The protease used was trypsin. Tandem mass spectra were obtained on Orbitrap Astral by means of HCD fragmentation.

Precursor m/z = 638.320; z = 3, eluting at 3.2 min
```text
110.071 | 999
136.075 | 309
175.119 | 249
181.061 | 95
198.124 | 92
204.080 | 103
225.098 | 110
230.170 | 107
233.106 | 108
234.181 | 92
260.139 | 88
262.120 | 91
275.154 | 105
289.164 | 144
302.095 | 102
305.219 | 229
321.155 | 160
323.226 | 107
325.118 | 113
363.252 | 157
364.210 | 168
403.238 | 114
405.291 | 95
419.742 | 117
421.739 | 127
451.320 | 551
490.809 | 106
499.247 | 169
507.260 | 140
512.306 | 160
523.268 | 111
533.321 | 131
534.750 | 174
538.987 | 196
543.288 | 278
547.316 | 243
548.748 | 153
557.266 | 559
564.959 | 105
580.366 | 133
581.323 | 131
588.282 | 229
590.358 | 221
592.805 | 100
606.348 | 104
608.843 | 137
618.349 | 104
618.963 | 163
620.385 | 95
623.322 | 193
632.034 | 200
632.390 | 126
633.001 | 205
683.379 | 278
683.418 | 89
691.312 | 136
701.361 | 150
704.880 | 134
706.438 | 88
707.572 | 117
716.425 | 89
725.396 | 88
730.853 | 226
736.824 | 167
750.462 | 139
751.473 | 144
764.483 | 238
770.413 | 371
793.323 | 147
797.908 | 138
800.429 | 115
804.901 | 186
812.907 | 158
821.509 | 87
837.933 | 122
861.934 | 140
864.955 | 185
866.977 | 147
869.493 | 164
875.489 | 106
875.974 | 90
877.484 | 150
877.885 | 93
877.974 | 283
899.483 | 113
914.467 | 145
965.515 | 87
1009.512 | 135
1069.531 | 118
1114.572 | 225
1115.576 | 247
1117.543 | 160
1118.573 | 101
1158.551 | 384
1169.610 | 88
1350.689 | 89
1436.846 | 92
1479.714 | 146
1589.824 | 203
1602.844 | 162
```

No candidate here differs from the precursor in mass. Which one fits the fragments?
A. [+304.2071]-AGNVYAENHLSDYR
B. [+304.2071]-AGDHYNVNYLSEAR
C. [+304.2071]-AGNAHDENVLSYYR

Pick C, [+304.2071]-AGNAHDENVLSYYR. A count of matched b and y ions gives 3 for A, 2 for B and 9 for C.

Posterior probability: 0.99
Matched peaks: 110.07 -> immonium H, 136.08 -> immonium Y, 175.12 -> y1, 321.16 -> y2-17, 547.32 -> b3, 548.75 -> b8-17^2, 557.27 -> b8^2, 588.28 -> y4, 590.36 -> a4, 618.35 -> b4, 701.36 -> y5, 800.43 -> y6, 914.47 -> y7, 1158.55 -> y9